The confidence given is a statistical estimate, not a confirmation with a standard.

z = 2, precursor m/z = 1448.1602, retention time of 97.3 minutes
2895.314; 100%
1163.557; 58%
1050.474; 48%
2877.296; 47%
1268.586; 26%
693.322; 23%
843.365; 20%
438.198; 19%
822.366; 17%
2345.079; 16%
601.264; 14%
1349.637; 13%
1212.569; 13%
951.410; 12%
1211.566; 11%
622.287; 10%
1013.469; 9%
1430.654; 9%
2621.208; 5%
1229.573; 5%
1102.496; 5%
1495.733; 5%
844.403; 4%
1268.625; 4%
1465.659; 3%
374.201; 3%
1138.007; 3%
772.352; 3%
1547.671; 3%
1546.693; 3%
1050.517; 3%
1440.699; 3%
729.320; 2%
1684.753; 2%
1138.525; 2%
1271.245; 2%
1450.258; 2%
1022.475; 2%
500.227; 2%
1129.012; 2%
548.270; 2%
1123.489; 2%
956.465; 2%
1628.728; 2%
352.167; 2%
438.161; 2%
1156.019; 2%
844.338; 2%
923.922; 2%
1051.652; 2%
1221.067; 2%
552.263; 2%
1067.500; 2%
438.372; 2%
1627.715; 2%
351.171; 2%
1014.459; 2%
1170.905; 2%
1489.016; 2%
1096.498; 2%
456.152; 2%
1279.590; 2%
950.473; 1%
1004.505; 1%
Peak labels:
351.171 y_3
374.201 y_4-CH4SO
438.161 b_3
438.198 y_4
601.264 y_5
622.287 b_5
693.322 b_6
729.320 y_6
822.366 b_7
843.365 y_7
951.410 b_8
956.465 y_8
1013.469 y_9
1022.475 a_9
1050.474 b_9
1050.517 y_10-CH4SO
1096.498 y_10-H2O
1129.012 y_20-NH3 2+
1163.557 b_10
1211.566 y_11
1212.569 y_11 isotope
1221.067 y_22-NH3 2+
1229.573 y_22 2+
1268.586 y_12
1349.637 b_11
1546.693 y_14
1627.715 b_13
1628.728 b_13 isotope
1684.753 b_14
2345.079 y_21
2621.208 y_23
2895.314 precursor
Peptide: (-17.03)-QYYIAAEEVIWDYGPTGINQYSGM(+15.99)K
Match probability: 0.99
Mods: cyclisation to pyroglutamate on the N-terminus and oxidation on M24
Elemental formula: C133H187N29O42S
Error: -1.7 ppm
Explained intensity: 78%
Backbone bonds with an ion: 19 of 24
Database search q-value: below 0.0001

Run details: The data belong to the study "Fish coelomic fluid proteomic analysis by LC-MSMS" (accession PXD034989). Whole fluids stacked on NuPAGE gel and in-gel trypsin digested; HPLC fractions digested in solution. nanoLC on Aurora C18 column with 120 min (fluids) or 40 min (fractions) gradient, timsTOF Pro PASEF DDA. Enzyme used for proteolysis: trypsin. The peptides were measured on timsTOF Pro.